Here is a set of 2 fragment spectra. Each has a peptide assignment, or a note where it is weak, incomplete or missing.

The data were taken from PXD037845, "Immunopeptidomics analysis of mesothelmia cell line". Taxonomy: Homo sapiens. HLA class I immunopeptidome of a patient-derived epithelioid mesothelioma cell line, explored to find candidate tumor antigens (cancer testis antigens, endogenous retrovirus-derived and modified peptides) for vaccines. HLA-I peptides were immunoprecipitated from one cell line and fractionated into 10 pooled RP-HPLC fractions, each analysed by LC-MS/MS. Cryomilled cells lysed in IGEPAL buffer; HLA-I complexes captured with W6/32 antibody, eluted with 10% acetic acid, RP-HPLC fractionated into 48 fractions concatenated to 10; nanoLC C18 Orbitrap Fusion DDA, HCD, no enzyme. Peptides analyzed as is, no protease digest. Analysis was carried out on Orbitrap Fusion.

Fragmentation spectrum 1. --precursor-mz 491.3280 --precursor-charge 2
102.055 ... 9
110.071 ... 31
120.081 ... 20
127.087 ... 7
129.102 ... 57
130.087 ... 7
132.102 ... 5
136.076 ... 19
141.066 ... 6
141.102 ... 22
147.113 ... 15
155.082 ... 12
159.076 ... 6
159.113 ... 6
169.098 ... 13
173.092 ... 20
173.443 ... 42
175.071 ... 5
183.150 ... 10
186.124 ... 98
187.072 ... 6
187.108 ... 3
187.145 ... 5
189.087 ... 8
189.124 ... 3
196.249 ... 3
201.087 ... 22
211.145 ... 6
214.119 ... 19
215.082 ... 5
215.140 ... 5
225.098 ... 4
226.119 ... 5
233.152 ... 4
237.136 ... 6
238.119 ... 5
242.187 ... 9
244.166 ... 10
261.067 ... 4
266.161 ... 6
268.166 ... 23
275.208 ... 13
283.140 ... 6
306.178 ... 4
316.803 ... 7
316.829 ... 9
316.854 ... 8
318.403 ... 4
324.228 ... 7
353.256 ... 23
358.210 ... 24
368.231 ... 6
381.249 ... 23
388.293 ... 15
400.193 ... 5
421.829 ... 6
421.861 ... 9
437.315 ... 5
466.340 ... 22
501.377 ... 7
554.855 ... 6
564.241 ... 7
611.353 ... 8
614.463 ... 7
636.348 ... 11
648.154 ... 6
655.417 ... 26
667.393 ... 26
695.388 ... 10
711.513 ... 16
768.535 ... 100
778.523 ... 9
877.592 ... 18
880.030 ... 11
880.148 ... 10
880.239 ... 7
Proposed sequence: NVGPLIIKK
Match probability: 50%
Competing matches: NVGPLILKK (confidence 50%)
Leucine and isoleucine cannot be told apart here.
Fragment ions (first sequence):
- 768.535: y7
- 186.124: a2
- 129.102: y1-H2O
- 268.166: internal GPL
- 381.249: internal GPLI
- 214.119: b2
- 711.513: y6
- 388.293: y3
- 147.113: y1
- 275.208: y2
- 130.087: y1-NH3
- 501.377: y4
- 614.463: y5
- 324.228: internal PLI
- 437.315: internal PLII

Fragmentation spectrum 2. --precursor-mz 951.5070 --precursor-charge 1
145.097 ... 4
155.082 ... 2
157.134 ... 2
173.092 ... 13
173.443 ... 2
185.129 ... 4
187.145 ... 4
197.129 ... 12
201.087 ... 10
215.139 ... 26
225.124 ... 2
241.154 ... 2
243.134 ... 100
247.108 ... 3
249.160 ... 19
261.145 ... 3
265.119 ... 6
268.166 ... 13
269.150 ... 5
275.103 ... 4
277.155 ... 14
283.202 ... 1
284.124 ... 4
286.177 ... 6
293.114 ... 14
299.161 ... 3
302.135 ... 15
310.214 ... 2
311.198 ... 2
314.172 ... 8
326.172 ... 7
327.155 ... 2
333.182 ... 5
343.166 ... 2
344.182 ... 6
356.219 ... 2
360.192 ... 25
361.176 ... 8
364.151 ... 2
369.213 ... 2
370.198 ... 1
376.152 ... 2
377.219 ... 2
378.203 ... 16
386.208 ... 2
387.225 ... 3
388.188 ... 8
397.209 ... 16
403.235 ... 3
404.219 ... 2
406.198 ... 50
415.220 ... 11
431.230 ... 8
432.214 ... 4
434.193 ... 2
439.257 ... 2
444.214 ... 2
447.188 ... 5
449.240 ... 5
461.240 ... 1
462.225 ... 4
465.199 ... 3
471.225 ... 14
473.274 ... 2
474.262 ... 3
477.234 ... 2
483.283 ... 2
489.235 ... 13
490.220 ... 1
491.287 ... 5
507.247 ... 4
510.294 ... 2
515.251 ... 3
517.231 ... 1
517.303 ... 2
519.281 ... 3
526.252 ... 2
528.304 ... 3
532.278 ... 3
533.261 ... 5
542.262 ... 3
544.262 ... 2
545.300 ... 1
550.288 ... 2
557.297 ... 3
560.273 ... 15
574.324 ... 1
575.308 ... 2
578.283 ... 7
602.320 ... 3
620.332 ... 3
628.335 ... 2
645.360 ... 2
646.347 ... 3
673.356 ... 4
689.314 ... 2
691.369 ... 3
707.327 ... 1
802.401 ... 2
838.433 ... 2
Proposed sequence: LTAEYLLE
Match probability: 50%
Competing matches: LEYLTAEI (confidence 30%); YLTAEILE (confidence 10%); LTYAELEL (confidence 5%)
The fragments do not clearly separate these candidates.
Fragment ions (first sequence):
- 243.134: y2-H2O
- 215.139: b2
- 397.209: b4-H2O
- 560.273: b5-H2O
- 415.220: b4
- 578.283: b5
- 286.177: b3
- 187.145: a2
- 673.356: b6-H2O
- 261.145: y2
- 387.225: a4
- 691.369: b6
- 519.281: y4-H2O
- 550.288: a5
- 356.219: y3-H2O